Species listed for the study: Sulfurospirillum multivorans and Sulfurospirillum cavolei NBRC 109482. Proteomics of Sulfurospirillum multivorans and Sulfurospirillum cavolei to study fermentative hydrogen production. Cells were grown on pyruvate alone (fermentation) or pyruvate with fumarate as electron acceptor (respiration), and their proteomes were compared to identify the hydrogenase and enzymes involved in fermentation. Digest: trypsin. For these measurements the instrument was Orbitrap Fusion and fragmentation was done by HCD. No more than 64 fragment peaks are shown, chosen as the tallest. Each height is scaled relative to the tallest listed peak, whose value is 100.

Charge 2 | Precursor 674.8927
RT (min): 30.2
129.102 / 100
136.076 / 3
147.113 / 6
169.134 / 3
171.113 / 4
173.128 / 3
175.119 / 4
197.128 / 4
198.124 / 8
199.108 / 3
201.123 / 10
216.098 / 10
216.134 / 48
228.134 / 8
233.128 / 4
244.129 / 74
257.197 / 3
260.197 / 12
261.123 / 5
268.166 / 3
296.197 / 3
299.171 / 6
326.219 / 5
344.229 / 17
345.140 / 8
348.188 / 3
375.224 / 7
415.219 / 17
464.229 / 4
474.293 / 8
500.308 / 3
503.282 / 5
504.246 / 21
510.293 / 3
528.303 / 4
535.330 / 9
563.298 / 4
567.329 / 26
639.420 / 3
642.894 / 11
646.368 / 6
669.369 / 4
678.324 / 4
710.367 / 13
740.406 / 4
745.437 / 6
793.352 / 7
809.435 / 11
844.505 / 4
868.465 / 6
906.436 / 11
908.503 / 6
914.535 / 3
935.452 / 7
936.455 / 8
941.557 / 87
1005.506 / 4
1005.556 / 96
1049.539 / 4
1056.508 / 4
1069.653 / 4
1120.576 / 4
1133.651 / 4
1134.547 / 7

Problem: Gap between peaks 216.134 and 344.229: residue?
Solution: Between the peaks lies a gap of 128.095, matching lysine (K), for which the residue mass is 128.095.

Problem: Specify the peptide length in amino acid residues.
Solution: 12 residues long.

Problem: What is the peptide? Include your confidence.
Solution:
  SKKPVVFVAAM(ox)R | firm

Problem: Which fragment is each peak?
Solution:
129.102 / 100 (none)
136.076 / 3 (none)
147.113 / 6 (none)
169.134 / 3 (none)
171.113 / 4 (none)
173.128 / 3 (none)
175.119 / 4 (y1)
197.128 / 4 (none)
198.124 / 8 (b2-H2O)
199.108 / 3 (b2-NH3)
201.123 / 10 (none)
216.098 / 10 (none)
216.134 / 48 (b2)
228.134 / 8 (none)
233.128 / 4 (none)
244.129 / 74 (none)
257.197 / 3 (none)
260.197 / 12 (none)
261.123 / 5 (none)
268.166 / 3 (none)
296.197 / 3 (PVV internal)
299.171 / 6 (none)
326.219 / 5 (b3-H2O)
344.229 / 17 (b3)
345.140 / 8 (none)
348.188 / 3 (none)
375.224 / 7 (none)
415.219 / 17 (none)
464.229 / 4 (y4)
474.293 / 8 (none)
500.308 / 3 (none)
503.282 / 5 (y9++)
504.246 / 21 (none)
510.293 / 3 (none)
528.303 / 4 (none)
535.330 / 9 (y10-CH4SO++)
563.298 / 4 (y5)
567.329 / 26 (y10++)
639.420 / 3 (b6)
642.894 / 11 (prec-CH4SO++)
646.368 / 6 (y6-CH4SO)
669.369 / 4 (none)
678.324 / 4 (none)
710.367 / 13 (y6)
740.406 / 4 (none)
745.437 / 6 (y7-CH4SO)
793.352 / 7 (none)
809.435 / 11 (y7)
844.505 / 4 (y8-CH4SO)
868.465 / 6 (none)
906.436 / 11 (none)
908.503 / 6 (y8)
914.535 / 3 (none)
935.452 / 7 (none)
936.455 / 8 (none)
941.557 / 87 (y9-CH4SO)
1005.506 / 4 (none)
1005.556 / 96 (y9)
1049.539 / 4 (none)
1056.508 / 4 (none)
1069.653 / 4 (y10-CH4SO)
1120.576 / 4 (none)
1133.651 / 4 (y10)
1134.547 / 7 (none)

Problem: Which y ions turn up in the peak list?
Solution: y1, y4, y5, y6, y7, y8, y9 and y10.